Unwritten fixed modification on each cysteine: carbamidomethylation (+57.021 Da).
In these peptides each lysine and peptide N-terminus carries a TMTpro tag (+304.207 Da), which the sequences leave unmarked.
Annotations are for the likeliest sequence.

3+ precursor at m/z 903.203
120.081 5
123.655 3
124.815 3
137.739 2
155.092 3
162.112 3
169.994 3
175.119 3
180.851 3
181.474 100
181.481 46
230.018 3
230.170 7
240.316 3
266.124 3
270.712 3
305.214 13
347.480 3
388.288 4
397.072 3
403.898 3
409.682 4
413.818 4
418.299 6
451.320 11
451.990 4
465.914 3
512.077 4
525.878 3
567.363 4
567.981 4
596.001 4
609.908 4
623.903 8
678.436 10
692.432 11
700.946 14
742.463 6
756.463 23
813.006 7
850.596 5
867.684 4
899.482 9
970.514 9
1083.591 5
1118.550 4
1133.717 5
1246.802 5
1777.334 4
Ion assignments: 120.081: immonium F; 305.214: cleaved tag; 418.299: b1; 451.320: y1; 567.363: b5++; 623.903: b6++; 692.432: b7++; 756.463: b8++; 813.006: b9++; 850.596: b2; 899.482: y5; 970.514: y6; 1083.591: y7; 1133.717: b5; 1246.802: b6
Candidates:
1) LKPEGLHQLLAGFEDK (99%)
PTMs: only the fixed ones; Calculated monoisotopic mass: 2706.5890 Da; Intensity explained: 32%; Cleavages seen: 10 of 15; Precursor neutral mass: 2706.587 Da

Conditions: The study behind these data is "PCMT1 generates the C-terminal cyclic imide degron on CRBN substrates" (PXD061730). Species in the dataset: Homo sapiens and Mus musculus. Conditions of this sample: run type: fraction series; material: hippocampus; tmt channels: wild type and Crbn knockout mice (4 each); fraction: 7. Peptides were produced with trypsin as the protease. Spectra were recorded on Orbitrap Eclipse using HCD fragmentation.